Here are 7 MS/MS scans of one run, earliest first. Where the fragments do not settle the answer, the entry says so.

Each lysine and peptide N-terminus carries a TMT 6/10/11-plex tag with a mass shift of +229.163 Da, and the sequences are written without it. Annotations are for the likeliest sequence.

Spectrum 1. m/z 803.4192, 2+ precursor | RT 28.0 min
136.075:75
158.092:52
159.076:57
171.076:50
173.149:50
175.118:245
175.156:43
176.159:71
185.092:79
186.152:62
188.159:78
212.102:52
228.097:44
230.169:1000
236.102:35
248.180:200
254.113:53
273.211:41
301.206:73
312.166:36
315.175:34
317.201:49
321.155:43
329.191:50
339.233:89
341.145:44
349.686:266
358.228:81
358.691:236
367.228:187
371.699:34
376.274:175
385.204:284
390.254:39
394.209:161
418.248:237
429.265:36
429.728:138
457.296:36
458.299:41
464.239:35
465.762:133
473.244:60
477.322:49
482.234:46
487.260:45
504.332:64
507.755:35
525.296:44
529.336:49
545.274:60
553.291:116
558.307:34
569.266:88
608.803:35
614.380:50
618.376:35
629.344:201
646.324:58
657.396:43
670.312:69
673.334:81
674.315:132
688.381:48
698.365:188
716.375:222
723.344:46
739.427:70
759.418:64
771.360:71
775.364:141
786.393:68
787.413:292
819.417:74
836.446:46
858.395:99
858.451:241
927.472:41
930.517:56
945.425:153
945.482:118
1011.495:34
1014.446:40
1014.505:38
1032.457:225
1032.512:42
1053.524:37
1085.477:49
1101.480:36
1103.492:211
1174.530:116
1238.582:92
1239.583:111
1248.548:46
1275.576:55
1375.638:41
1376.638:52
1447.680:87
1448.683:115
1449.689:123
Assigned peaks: [(376.27, "y1"), (477.32, "y2"), (614.38, "y3"), (301.21, "b1"), (429.27, "b2"), (558.31, "b3"), (673.33, "b4"), (273.21, "a1"), (230.17, "cleaved tag")]
Candidate sequences:
* AQEDMTSHTK (probable, 90%)
Mods: only the fixed ones

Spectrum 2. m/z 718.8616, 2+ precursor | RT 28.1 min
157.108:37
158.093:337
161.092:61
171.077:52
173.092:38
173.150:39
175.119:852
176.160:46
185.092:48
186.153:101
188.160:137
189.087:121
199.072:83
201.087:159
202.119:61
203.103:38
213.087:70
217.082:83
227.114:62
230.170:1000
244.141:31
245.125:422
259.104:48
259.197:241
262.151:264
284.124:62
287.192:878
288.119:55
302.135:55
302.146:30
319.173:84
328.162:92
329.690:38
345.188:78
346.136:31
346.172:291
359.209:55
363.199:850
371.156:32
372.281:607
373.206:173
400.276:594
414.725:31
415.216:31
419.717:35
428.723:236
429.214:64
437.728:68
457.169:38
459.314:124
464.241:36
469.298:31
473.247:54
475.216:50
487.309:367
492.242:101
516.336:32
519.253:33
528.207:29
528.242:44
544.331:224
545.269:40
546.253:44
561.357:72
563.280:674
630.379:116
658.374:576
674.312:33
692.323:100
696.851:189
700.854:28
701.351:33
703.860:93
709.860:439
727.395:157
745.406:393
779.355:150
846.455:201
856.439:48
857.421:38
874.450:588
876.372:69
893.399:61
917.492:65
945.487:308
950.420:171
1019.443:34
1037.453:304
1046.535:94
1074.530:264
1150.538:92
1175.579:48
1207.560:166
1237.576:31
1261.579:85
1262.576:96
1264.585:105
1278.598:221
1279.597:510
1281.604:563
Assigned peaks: [(175.12, "y1"), (262.15, "y2"), (363.20, "y3"), (492.24, "y4"), (563.28, "y5"), (692.32, "y6"), (779.36, "y7"), (893.40, "y8"), (950.42, "y9"), (1037.45, "y10"), (1150.54, "y11"), (287.19, "b1"), (400.28, "b2"), (487.31, "b3"), (544.33, "b4"), (658.37, "b5"), (745.41, "b6"), (874.45, "b7"), (945.49, "b8"), (1074.53, "b9"), (1175.58, "b10"), (157.11, "y1-H2O"), (158.09, "y1-NH3"), (244.14, "y2-H2O"), (245.13, "y2-NH3"), (345.19, "y3-H2O"), (346.17, "y3-NH3"), (475.22, "y4-NH3"), (545.27, "y5-H2O"), (546.25, "y5-NH3"), (674.31, "y6-H2O"), (876.37, "y8-NH3"), (1019.44, "y10-H2O"), (469.30, "b3-H2O"), (727.40, "b6-H2O"), (856.44, "b7-H2O"), (857.42, "b7-NH3"), (259.20, "a1"), (372.28, "a2"), (459.31, "a3"), (516.34, "a4"), (630.38, "a5"), (846.46, "a7"), (917.49, "a8"), (1046.54, "a9"), (709.86, "p-H2O²⁺"), (161.09, "int(TS-CO)"), (171.08, "int(TS-H2O)"), (173.09, "int(EA-CO)"), (189.09, "int(TS)"), (199.07, "int(SE-H2O)"), (201.09, "int(EA)"), (217.08, "int(SE)"), (259.10, "int(SGN)"), (284.12, "int(AET-H2O)"), (288.12, "int(SEA)"), (302.14, "int(AET)"), (346.14, "int(SGNS)"), (230.17, "cleaved tag")]
Candidate sequences:
* GLSGNSEAETSR (confident, 99%)
Mods: only the fixed ones
Organism: Drosophila melanogaster

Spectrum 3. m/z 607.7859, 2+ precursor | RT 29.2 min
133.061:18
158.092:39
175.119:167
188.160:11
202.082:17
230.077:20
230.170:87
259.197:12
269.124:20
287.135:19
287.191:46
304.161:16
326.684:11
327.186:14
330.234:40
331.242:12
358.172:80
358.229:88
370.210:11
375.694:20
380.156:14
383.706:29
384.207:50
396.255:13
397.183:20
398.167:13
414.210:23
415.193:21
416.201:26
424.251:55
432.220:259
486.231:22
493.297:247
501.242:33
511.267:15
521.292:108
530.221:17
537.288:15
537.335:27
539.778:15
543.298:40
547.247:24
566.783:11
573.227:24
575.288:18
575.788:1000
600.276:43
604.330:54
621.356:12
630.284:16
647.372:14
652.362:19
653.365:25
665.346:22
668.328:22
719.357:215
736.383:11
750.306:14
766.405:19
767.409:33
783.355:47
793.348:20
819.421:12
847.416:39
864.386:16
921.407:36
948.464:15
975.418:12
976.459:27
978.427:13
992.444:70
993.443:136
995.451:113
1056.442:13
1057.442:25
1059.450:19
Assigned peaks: [(175.12, "y1"), (304.16, "y2"), (432.22, "y3"), (547.25, "y4"), (287.19, "b1"), (358.23, "b2"), (521.29, "b3"), (668.33, "b4"), (783.36, "b5"), (158.09, "y1-NH3"), (287.14, "y2-NH3"), (414.21, "y3-H2O"), (415.19, "y3-NH3"), (530.22, "y4-NH3"), (630.28, "y5-CH4SO"), (793.35, "y6-CH4SO"), (864.39, "y7-CH4SO"), (604.33, "b4-CH4SO"), (719.36, "b5-CH4SO"), (847.42, "b6-CH4SO"), (976.46, "b7-CH4SO"), (259.20, "a1"), (330.23, "a2"), (493.30, "a3"), (575.79, "p-CH4SO²⁺"), (230.17, "cleaved tag")]
Candidate sequences:
* GAYM[Oxidation]DQER (confident, 99%)
Mods: oxidation on M4
Organism: Drosophila melanogaster

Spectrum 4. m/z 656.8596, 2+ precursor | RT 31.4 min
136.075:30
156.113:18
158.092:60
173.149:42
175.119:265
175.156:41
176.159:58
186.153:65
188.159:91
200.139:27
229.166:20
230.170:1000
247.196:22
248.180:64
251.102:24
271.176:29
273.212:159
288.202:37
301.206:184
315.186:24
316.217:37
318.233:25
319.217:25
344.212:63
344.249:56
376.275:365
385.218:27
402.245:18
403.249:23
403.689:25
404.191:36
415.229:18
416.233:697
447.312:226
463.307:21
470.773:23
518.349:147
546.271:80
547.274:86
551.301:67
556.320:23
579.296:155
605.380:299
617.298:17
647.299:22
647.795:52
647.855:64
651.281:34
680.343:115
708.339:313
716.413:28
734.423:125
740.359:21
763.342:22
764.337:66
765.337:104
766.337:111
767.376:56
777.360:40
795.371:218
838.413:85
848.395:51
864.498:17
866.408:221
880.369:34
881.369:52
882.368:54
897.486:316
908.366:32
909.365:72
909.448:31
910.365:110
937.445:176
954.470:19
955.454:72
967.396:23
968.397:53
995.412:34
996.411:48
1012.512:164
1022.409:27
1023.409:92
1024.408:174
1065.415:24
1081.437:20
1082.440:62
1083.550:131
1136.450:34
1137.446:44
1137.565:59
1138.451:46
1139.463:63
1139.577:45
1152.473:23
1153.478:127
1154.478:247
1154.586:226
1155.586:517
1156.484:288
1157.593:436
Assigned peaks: [(376.28, "y1"), (447.31, "y2"), (518.35, "y3"), (605.38, "y4"), (734.42, "y5"), (897.49, "y6"), (1012.51, "y7"), (301.21, "b1"), (416.23, "b2"), (579.30, "b3"), (708.34, "b4"), (795.37, "b5"), (866.41, "b6"), (937.45, "b7"), (716.41, "y5-H2O"), (777.36, "b5-H2O"), (848.40, "b6-H2O"), (273.21, "a1"), (551.30, "a3"), (680.34, "a4"), (767.38, "a5"), (838.41, "a6"), (909.45, "a7"), (647.86, "p-H2O²⁺"), (136.08, "Y immonium"), (230.17, "cleaved tag")]
Candidate sequences:
* ADYESAAK (confident, 99%)
Mods: only the fixed ones
Organism: Drosophila melanogaster

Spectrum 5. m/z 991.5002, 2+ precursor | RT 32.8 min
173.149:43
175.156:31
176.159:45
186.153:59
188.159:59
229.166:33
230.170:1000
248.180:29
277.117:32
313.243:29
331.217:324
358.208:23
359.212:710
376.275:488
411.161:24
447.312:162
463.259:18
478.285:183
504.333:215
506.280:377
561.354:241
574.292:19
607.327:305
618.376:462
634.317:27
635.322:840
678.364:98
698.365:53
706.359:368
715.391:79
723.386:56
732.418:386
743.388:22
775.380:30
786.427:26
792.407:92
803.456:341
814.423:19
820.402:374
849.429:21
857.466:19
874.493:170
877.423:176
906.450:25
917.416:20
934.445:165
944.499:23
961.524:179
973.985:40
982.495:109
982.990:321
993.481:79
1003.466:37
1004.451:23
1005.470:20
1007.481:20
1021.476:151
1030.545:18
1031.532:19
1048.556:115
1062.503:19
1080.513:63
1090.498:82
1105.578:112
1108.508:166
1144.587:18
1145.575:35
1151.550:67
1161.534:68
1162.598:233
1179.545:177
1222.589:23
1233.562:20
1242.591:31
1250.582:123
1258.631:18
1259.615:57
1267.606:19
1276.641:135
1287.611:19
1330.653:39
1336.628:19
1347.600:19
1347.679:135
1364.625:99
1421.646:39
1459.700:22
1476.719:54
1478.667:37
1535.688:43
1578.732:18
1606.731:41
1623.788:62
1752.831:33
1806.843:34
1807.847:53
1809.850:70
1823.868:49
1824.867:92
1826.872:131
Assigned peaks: [(376.28, "y1"), (447.31, "y2"), (504.33, "y3"), (561.35, "y4"), (618.38, "y5"), (732.42, "y6"), (803.46, "y7"), (874.49, "y8"), (961.52, "y9"), (1048.56, "y10"), (1105.58, "y11"), (1162.60, "y12"), (1276.64, "y13"), (1347.68, "y14"), (1476.72, "y15"), (1623.79, "y16"), (359.21, "b1"), (506.28, "b2"), (635.32, "b3"), (706.36, "b4"), (820.40, "b5"), (877.42, "b6"), (934.45, "b7"), (1021.48, "b8"), (1108.51, "b9"), (1179.55, "b10"), (1250.58, "b11"), (1364.63, "b12"), (1421.65, "b13"), (1478.67, "b14"), (1535.69, "b15"), (1606.73, "b16"), (715.39, "y6-NH3"), (786.43, "y7-NH3"), (857.47, "y8-NH3"), (944.50, "y9-NH3"), (1030.55, "y10-H2O"), (1031.53, "y10-NH3"), (1144.59, "y12-H2O"), (1145.58, "y12-NH3"), (1258.63, "y13-H2O"), (1259.62, "y13-NH3"), (1330.65, "y14-NH3"), (1459.70, "y15-NH3"), (917.42, "b7-NH3"), (1003.47, "b8-H2O"), (1004.45, "b8-NH3"), (1090.50, "b9-H2O"), (1161.53, "b10-H2O"), (1233.56, "b11-NH3"), (1347.60, "b12-NH3"), (331.22, "a1"), (478.29, "a2"), (607.33, "a3"), (678.36, "a4"), (792.41, "a5"), (849.43, "a6"), (906.45, "a7"), (993.48, "a8"), (1080.51, "a9"), (1151.55, "a10"), (1222.59, "a11"), (1336.63, "a12"), (1578.73, "a16"), (982.50, "p-H2O²⁺"), (982.99, "p-NH3²⁺"), (277.12, "int(FE)"), (230.17, "cleaved tag")]
Candidate sequences:
* EFEANGGSSAANGGGAK (confident, 99%)
Mods: only the fixed ones
Organism: Drosophila melanogaster

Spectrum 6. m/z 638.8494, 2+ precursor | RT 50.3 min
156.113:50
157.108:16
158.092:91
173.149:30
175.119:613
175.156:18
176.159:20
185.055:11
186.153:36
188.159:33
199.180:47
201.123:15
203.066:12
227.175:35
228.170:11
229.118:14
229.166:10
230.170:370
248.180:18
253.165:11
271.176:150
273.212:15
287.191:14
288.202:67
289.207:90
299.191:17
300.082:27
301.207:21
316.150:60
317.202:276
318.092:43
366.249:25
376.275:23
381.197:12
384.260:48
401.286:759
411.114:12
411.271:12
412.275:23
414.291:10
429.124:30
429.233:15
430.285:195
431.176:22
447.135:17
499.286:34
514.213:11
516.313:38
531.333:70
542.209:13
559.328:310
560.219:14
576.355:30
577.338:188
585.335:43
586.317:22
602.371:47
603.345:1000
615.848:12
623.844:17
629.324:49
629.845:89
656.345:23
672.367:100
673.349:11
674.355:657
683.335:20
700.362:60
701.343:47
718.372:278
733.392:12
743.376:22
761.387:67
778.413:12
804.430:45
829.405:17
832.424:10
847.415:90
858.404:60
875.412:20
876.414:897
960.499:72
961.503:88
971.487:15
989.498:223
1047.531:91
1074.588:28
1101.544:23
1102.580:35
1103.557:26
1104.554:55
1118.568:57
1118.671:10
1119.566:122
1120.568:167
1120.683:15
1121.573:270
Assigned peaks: [(175.12, "y1"), (288.20, "y2"), (401.29, "y3"), (516.31, "y4"), (603.35, "y5"), (718.37, "y6"), (960.50, "y8"), (317.20, "b1"), (559.33, "b3"), (674.36, "b4"), (761.39, "b5"), (876.41, "b6"), (989.50, "b7"), (1102.58, "b8"), (157.11, "y1-H2O"), (158.09, "y1-NH3"), (271.18, "y2-NH3"), (384.26, "y3-NH3"), (499.29, "y4-NH3"), (585.34, "y5-H2O"), (586.32, "y5-NH3"), (700.36, "y6-H2O"), (701.34, "y6-NH3"), (656.35, "b4-H2O"), (743.38, "b5-H2O"), (858.40, "b6-H2O"), (971.49, "b7-H2O"), (289.21, "a1"), (531.33, "a3"), (733.39, "a5"), (961.50, "a7"), (1074.59, "a8"), (629.85, "p-H2O²⁺"), (185.06, "int(DS-H2O)"), (199.18, "int(IL-CO)"), (201.12, "int(ID-CO)"), (203.07, "int(DS)"), (227.18, "int(IL)"), (229.12, "int(ID)"), (300.08, "int(DSD-H2O)"), (316.15, "int(IDS)"), (318.09, "int(DSD)"), (429.23, "int(SDIL)"), (431.18, "int(IDSD)"), (230.17, "cleaved tag")]
Candidate sequences:
* SEIDSDILR (likely, 65%)
* SIEDSIDLR (unlikely, 10%)

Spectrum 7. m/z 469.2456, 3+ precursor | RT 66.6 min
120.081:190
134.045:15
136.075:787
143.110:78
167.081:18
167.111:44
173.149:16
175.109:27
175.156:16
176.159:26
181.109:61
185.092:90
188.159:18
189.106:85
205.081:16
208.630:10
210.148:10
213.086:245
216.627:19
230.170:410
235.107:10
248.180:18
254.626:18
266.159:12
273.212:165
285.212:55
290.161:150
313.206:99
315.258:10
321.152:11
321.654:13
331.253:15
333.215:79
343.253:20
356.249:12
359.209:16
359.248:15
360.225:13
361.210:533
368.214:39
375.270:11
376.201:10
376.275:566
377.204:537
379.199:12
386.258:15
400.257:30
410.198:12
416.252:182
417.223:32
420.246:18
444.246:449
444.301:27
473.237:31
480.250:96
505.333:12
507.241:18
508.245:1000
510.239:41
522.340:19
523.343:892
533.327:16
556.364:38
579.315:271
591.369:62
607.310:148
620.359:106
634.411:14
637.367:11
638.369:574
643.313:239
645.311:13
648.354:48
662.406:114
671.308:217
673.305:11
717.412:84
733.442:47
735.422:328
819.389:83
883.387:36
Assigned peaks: [(376.28, "y1"), (523.34, "y2"), (638.37, "y3"), (735.42, "y4"), (368.21, "y4²⁺"), (377.20, "b1"), (508.25, "b2"), (671.31, "b3"), (883.39, "b5"), (359.25, "y1-NH3"), (505.33, "y2-H2O"), (620.36, "y3-H2O"), (717.41, "y4-H2O"), (359.21, "y4-H2O²⁺"), (444.25, "b2-CH4SO"), (607.31, "b3-CH4SO"), (819.39, "b5-CH4SO"), (480.25, "a2"), (643.31, "a3"), (185.09, "int(PD-CO)"), (213.09, "int(PD)"), (120.08, "F immonium"), (136.08, "Y immonium"), (230.17, "cleaved tag")]
Candidate sequences:
* M[Oxidation]MYPDFK (possible, 55%)
* MM[Oxidation]YPDFK (possible, 45%)
The site of the modification is ambiguous.

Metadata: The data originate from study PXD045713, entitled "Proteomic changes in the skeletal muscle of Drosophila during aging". Organism(s): Drosophila melanogaster. Sample details: run type: fraction series; strain: w1118; material: thorax (skeletal muscle), male; mixed conditions: age 1 week and 8 weeks; fraction: 4. For digestion, trypsin was used. Spectra were acquired by HCD fragmentation; the instrument was Orbitrap Fusion.